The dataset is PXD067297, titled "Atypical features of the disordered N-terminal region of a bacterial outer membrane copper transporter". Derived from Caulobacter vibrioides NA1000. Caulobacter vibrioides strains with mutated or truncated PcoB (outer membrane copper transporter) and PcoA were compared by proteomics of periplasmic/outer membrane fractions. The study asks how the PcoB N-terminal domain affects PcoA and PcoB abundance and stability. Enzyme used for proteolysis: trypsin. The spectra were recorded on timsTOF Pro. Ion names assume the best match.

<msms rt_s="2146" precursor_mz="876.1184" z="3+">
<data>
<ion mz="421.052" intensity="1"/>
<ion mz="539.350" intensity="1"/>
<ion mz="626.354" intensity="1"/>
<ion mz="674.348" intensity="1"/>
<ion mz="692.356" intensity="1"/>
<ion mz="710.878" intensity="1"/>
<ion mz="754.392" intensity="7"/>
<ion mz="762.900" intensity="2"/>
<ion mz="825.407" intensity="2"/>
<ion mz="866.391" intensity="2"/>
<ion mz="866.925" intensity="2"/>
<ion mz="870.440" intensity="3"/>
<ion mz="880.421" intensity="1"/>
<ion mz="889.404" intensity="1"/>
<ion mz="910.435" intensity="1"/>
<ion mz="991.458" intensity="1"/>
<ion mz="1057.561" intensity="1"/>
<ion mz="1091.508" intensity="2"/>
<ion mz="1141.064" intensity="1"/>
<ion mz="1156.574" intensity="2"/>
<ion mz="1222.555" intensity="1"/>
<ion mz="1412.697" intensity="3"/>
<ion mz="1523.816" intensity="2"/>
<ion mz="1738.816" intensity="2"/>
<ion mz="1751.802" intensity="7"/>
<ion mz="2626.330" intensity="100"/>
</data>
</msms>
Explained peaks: 754.392 (y15++), 870.440 (parent-NH3+++), 2626.330 (parent)
Interpretation: KFAQAAGVSC(+57.02)VPGHIGEIADTAEAVK (0.60)
Measured neutral mass: 2625.333 Da